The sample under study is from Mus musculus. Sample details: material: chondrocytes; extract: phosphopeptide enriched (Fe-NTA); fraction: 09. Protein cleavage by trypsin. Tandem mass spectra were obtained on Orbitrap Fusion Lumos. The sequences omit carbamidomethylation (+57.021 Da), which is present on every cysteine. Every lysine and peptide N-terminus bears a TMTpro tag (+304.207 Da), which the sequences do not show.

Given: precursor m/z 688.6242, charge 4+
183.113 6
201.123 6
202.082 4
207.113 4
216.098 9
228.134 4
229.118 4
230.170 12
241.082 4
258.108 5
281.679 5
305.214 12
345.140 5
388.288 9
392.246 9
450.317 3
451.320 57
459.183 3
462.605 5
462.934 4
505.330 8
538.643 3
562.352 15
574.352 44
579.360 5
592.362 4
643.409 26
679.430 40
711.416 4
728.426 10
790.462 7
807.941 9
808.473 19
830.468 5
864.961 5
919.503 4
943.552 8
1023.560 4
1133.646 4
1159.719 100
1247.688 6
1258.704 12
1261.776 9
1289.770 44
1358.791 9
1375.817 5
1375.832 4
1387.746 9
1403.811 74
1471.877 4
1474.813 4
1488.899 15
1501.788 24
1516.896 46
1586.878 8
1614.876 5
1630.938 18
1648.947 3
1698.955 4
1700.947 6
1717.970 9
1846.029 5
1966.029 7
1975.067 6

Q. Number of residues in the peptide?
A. 16 amino acid residues.

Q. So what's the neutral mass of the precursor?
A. The neutral mass is 2750.468 Da, from (m/z − 1.00728) × 4.

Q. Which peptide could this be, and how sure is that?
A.
1. SLS(+79.97)PGKENINSQEVEK (confidence 99%)

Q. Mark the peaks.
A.
  201.123 internal EV-CO
  202.082 internal NS
  216.098 internal SQ
  228.134 internal NI
  229.118 internal EV
  258.108 internal QE
  281.679 y2-H2O 2+
  305.214 tag ion
  345.140 internal SQE
  392.246 b1
  451.320 y1
  459.183 internal NSQE
  505.330 b2
  562.352 y2-H2O
  574.352 b3-H3PO4
  679.430 y3
  728.426 b5-H3PO4
  790.462 y4-H2O
  807.941 b9 2+
  808.473 y4
  830.468 internal PGKEN
  864.961 b10 2+
  919.503 y5-NH3
  943.552 internal PGKENI
  1023.560 y6
  1258.704 b6
  1289.770 b7-H3PO4
  1387.746 b7
  1403.811 b8-H3PO4
  1501.788 b8
  1516.896 b9-H3PO4
  1586.878 a9
  1614.876 b9
  1630.938 b10-H3PO4
  1717.970 b11-H3PO4
  1846.029 b12-H3PO4
  1975.067 b13-H3PO4

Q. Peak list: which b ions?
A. b1, b2, b6, b7, b8, b9 and b10.

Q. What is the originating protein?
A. Pinin (Pnn, O35691), residues 440 to 455.